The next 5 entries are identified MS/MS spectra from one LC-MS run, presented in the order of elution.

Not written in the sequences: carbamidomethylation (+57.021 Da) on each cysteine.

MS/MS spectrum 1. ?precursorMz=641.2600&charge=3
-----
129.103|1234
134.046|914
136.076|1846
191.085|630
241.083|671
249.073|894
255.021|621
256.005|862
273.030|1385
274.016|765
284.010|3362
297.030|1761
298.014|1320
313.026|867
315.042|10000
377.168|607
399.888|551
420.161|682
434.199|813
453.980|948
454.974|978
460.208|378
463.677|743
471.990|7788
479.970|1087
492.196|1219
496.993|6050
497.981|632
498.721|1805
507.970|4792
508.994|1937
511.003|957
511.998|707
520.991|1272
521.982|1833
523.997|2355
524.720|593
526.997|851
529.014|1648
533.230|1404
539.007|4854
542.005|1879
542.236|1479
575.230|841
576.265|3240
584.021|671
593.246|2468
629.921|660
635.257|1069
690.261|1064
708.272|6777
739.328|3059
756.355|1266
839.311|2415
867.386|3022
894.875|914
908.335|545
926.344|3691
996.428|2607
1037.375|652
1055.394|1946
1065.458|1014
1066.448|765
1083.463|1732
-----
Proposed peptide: KGSSTDYQESMDTDKDD
P(correct): 99%
Calculated mass: 1920.7531 Da; Share of listed intensity explained: 43%; Protein: Basic helix-loop-helix ARNT-like protein 1 (BMAL1, O00327); Species: Homo sapiens
Peaks accounted for:
* 134.046 = y1
* 136.076 = Y immonium
* 249.073 = y2
* 377.168 = y3
* 420.161 = y7++
* 434.199 = b8++
* 460.208 = internal DTDK
* 463.677 = y8++
* 492.196 = y4
* 498.721 = b9++
* 533.230 = b10-H2O++
* 542.236 = b10++
* 575.230 = y5-H2O
* 576.265 = b6
* 593.246 = y5
* 635.257 = parent-H2O+++
* 690.261 = y6-H2O
* 708.272 = y6
* 739.328 = b7
* 839.311 = y7
* 867.386 = b8
* 894.875 = b16++
* 908.335 = y8-H2O
* 926.344 = y8
* 996.428 = b9
* 1037.375 = y9-H2O
* 1055.394 = y9
* 1065.458 = b10-H2O
* 1066.448 = b10-NH3
* 1083.463 = b10

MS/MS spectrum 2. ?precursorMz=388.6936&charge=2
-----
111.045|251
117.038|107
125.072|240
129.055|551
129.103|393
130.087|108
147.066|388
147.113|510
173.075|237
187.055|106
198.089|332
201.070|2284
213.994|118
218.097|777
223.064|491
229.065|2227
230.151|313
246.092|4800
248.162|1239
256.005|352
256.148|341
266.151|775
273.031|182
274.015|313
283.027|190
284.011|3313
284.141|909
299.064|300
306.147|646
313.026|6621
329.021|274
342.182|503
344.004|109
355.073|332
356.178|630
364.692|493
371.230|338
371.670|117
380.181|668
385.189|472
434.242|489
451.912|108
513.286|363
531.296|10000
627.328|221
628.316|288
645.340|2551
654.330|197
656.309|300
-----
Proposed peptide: MNPWTK
P(correct): 99%
Calculated mass: 775.3687 Da; Share of listed intensity explained: 57%; Protein: Basic helix-loop-helix ARNT-like protein 1 (BMAL1, O00327); Species: Homo sapiens
Peaks accounted for:
* 129.103 = y1-H2O
* 130.087 = y1-NH3
* 147.113 = y1
* 218.097 = a2
* 229.065 = b2-NH3
* 230.151 = y2-H2O
* 246.092 = b2
* 248.162 = y2
* 256.148 = internal PW-CO
* 266.151 = y4++
* 284.141 = internal PW
* 380.181 = parent-NH3++
* 385.189 = internal PWT
* 434.242 = y3
* 513.286 = y4-H2O
* 531.296 = y4
* 627.328 = y5-H2O
* 628.316 = y5-NH3
* 645.340 = y5

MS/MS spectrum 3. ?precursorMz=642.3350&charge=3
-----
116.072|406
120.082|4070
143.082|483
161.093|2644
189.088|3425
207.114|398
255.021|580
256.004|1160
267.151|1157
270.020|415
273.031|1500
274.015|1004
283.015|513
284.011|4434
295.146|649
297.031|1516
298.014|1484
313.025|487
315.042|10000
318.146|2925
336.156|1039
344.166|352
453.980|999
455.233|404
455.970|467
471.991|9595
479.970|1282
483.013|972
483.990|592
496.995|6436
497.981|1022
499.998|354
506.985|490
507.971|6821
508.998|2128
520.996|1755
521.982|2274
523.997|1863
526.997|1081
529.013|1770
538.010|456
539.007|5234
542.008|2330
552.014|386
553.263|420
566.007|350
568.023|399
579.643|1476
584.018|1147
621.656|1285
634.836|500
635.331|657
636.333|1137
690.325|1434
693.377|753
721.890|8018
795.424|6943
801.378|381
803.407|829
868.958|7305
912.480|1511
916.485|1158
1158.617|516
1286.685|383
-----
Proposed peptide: TSFFGVQEIIIHDQYK
P(correct): 99%
Calculated mass: 1923.9731 Da; Share of listed intensity explained: 37%; Protein: Coagulation factor XI (F11, P03951); Species: Homo sapiens
Peaks accounted for:
* 120.082 = F immonium
* 161.093 = a2
* 189.088 = b2
* 318.146 = b3-H2O
* 336.156 = b3
* 553.263 = y4
* 579.643 = y14+++
* 634.836 = y10-H2O++
* 635.331 = y10-NH3++
* 636.333 = parent-H2O+++
* 690.325 = y5
* 693.377 = y11++
* 721.890 = y12++
* 795.424 = y13++
* 803.407 = y6
* 868.958 = y14++
* 912.480 = y15++
* 916.485 = y7
* 1158.617 = y9
* 1286.685 = y10

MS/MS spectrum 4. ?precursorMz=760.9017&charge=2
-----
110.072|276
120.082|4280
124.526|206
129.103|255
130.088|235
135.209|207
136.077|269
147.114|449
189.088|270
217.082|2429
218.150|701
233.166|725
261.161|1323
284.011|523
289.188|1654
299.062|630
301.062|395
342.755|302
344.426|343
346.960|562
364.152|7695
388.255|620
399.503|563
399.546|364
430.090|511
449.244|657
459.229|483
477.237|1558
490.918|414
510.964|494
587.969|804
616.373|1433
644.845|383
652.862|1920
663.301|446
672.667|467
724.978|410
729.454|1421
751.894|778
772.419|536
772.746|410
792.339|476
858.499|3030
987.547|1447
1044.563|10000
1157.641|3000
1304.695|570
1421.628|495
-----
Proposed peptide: TDFLGEELDIVAAK
P(correct): 99%
Calculated mass: 1519.7770 Da; Share of listed intensity explained: 83%; Protein: Coagulation factor XI (F11, P03951); Species: Homo sapiens
Peaks accounted for:
* 120.082 = F immonium
* 129.103 = y1-H2O
* 130.088 = y1-NH3
* 147.114 = y1
* 189.088 = a2
* 217.082 = b2
* 218.150 = y2
* 233.166 = internal FL-CO
* 261.161 = internal FL
* 289.188 = y3
* 364.152 = b3
* 388.255 = y4
* 449.244 = a4
* 459.229 = b4-H2O
* 477.237 = b4
* 616.373 = y6
* 652.862 = y12++
* 663.301 = b6
* 729.454 = y7
* 751.894 = parent-H2O++
* 792.339 = b7
* 858.499 = y8
* 987.547 = y9
* 1044.563 = y10
* 1157.641 = y11
* 1304.695 = y12

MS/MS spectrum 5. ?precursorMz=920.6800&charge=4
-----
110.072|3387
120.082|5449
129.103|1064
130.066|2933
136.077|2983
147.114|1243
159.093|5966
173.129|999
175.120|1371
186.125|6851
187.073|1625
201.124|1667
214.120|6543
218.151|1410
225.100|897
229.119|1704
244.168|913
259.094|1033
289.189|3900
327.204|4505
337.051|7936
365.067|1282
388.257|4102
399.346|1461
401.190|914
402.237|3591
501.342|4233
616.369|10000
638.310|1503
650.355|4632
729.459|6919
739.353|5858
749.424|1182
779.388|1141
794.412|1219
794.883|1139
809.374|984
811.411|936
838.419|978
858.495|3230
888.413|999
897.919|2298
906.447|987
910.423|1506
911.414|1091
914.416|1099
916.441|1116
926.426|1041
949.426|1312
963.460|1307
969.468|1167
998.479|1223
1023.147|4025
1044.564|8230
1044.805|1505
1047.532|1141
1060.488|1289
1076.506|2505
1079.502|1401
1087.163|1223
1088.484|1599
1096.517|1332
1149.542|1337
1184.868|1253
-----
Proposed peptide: (ac)-SCRHSIPVFCHSSFYHDTDFLGEELDIVAAK
P(correct): 90%
Calculated mass: 3678.6872 Da; Share of listed intensity explained: 36%; Protein: Coagulation factor XI (F11, P03951); Species: Homo sapiens
Peaks accounted for:
* 110.072 = H immonium
* 120.082 = F immonium
* 129.103 = y1-H2O
* 136.077 = Y immonium
* 147.114 = y1
* 201.124 = y2-NH3
* 218.151 = y2
* 289.189 = y3
* 388.257 = y4
* 501.342 = y5
* 616.369 = y6
* 729.459 = y7
* 858.495 = y8
* 1044.564 = y10

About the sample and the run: organism=Homo sapiens. Fragmentation used: HCD.